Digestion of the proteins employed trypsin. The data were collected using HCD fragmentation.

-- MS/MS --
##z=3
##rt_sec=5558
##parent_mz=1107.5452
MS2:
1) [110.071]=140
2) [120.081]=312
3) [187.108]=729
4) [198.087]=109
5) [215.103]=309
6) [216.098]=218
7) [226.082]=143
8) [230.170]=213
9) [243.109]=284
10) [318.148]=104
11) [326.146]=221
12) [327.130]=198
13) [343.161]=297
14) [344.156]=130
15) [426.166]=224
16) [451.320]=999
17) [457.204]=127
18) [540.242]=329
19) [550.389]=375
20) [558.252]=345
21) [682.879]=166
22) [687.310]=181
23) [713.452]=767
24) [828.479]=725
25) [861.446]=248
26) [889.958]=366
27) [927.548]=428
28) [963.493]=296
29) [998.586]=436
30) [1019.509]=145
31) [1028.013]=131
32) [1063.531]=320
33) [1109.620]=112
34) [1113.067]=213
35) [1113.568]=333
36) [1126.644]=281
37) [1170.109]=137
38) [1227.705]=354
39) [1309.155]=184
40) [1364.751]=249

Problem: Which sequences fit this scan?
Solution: DVQNTFYDIVAEFGPMEHTQAVDYVK[+304.2071]
Estimated confidence: 0.99

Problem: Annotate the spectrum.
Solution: imm(H) at 110.07 | imm(F) at 120.08 | a2+ at 187.11 | int. NT-H2O at 198.09 | b2+ at 215.10 | int. NT at 216.10 | int. QN at 243.11 | int. QNT-H2O at 326.15 | b3+ at 343.16 | int. QNT at 344.16 | int. FYD at 426.17 | y1+ at 451.32 | b4+ at 457.20 | b5-H2O+ at 540.24 | y2+ at 550.39 | b5+ at 558.25 | y9++ at 682.88 | b6-H2O+ at 687.31 | y3+ at 713.45 | y4+ at 828.48 | y12++ at 861.45 | y13++ at 889.96 | y5+ at 927.55 | y14++ at 963.49 | y6+ at 998.59 | y15-NH3++ at 1019.51 | y15++ at 1028.01 | y16++ at 1063.53 | y7-NH3+ at 1109.62 | y17++ at 1113.07 | y17++ iso1 at 1113.57 | y7+ at 1126.64 | y9+ at 1364.75

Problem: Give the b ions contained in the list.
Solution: b2, b3, b4 and b5.

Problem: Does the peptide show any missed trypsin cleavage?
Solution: Missed cleavages: none.